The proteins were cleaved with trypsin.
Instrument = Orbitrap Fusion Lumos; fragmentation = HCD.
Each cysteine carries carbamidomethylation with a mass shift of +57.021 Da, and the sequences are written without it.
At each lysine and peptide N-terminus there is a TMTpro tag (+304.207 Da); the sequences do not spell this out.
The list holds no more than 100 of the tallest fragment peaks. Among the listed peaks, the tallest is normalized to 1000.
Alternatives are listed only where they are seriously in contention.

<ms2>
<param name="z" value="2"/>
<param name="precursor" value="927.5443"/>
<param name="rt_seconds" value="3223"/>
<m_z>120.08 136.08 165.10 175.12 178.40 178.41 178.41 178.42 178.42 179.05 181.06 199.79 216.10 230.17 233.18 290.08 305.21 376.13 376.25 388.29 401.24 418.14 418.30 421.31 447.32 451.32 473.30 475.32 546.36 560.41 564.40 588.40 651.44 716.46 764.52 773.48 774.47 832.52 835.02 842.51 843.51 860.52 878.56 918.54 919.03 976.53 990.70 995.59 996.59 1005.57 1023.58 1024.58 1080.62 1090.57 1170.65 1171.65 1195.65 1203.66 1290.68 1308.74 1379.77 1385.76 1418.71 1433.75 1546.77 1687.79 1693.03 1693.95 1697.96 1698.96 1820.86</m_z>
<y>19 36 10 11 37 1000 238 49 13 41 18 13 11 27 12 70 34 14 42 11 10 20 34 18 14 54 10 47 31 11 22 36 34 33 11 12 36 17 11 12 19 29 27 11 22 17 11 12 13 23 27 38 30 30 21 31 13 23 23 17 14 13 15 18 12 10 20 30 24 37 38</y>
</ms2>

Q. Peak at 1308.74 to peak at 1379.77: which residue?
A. Gap of 71.03 observed, consistent with residue mass 71.04 for alanine (A).

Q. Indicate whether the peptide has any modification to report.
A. No, nothing to report.

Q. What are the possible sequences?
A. AVALDSDNISLK
Assignment confidence: confident, 99%

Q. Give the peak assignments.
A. 451.32 y1, 475.32 b2, 376.25 b1, 774.47 b5, 651.44 y3, 305.21 tag ion, 546.36 b3, 1080.62 y7, 1090.57 b8, 878.56 y5, 1203.66 b9, 1290.68 b10, 919.03 p-17^2+, 564.40 y2, 976.53 b7, 1308.74 y9, 1379.77 y10, 447.32 a2, 1385.76 b11-18, 1195.65 y8, 918.54 p-18^2+, 764.52 y4